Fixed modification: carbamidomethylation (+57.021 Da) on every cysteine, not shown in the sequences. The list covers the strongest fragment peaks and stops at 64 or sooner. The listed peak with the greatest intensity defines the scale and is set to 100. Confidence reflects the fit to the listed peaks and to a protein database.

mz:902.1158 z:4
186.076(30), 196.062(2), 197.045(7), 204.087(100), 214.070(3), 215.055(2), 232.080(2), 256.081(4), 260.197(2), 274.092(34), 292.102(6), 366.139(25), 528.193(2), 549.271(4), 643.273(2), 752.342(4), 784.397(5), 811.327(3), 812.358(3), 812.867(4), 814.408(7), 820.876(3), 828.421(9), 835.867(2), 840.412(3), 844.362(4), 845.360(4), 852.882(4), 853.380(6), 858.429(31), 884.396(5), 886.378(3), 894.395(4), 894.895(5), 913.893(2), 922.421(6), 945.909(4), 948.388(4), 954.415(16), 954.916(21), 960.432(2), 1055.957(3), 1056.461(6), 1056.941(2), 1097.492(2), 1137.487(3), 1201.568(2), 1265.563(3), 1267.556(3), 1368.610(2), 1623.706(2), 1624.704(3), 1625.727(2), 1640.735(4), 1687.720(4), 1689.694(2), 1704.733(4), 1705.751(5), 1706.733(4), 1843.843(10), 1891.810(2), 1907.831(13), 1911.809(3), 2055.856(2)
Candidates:
1. SNHTGFLHM[+15.9949]DCEIK, glycosylated (about 1899 Da of glycan, composition uncertain), taking the precursor as the M+2 isotope peak, probability 0.90
Peak identities:
* 186.08 = HexNAc-H2O oxonium
* 204.09 = HexNAc oxonium
* 260.20 = y2
* 366.14 = HexHexNAc oxonium
* 528.19 = Hex2HexNAc oxonium
* 549.27 = y4
* 752.34 = y12++
* 811.33 = y6
* 852.88 = Y0++
* 853.38 = Y0++ iso1
* 884.40 = y7-CH4SO
* 948.39 = y7
* 954.42 = Y1++
* 954.92 = Y1++ iso1
* 1055.96 = Y2++
* 1056.46 = Y2++ iso1
* 1201.57 = y10-CH4SO
* 1265.56 = y10
* 1704.73 = Y0
* 1705.75 = Y0 iso1
* 1907.83 = Y1

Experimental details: The sample was sourced from Homo sapiens. Conditions of this sample: material: cells (anti-HA immunoprecipitate); genotype: HA-iRhom2 wild type; treatment: KRAS G12V expression; medium: DMEM high glucose with 10% FBS; extract: anti-HA pull-down, on-bead tryptic digest. The protease used was trypsin. MS2 spectra: HCD, acquired on Q Exactive.